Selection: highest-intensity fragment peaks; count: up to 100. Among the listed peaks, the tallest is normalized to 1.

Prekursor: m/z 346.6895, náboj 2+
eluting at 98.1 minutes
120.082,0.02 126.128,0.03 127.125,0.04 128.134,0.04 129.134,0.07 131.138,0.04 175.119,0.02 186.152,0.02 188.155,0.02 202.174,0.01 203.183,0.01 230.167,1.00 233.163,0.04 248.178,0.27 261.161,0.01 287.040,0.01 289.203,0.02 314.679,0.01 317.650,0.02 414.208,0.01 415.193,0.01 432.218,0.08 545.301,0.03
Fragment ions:
b5: 432.218
imm. F: 120.082
y2: 261.161
b5-H2O: 414.208
Best hit: IGFGGNK
Confidence in the match: about even, 45%
Also possible: n/a
Precursor neutral mass: 691.364 Da

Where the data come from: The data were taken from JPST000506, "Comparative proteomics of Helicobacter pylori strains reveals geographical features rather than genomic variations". Experimental condition: organism: Helicobacter pylori. The digesting enzyme was trypsin.